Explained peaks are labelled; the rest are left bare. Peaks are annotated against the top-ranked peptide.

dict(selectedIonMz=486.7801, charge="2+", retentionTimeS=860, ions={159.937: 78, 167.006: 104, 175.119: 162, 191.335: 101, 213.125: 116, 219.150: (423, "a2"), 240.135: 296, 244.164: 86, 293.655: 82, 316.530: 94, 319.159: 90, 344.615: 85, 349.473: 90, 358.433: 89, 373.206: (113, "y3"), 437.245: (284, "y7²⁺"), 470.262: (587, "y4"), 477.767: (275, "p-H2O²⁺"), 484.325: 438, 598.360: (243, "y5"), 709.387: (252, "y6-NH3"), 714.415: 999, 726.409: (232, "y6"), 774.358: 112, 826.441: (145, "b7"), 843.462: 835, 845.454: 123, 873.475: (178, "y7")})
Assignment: VFQKPPEK
How sure: firm
PTMs: none; Formula: C46H73N11O12; Monoisotopic mass: 971.5440 Da; Error: +1.7 ppm; Backbone bonds with an ion: 6 of 7; Source protein: Uncharacterized protein aq_780 (aq_780, O66975); Organism: Aquifex aeolicus; Order taken from the database: P6-E7

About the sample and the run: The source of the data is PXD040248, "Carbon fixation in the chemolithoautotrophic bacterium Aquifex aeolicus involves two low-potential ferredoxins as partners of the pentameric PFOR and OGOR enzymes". Sample: Aquifex aeolicus. Sample details: strain: VF5; material: cells; medium: SME mineral medium with thiosulfate under H2/CO2; time: late exponential phase; extract: total protein extract (5% SDS), S-Trap digestion. The proteins had been digested by trypsin. Spectra were acquired by HCD fragmentation; the instrument was Q Exactive.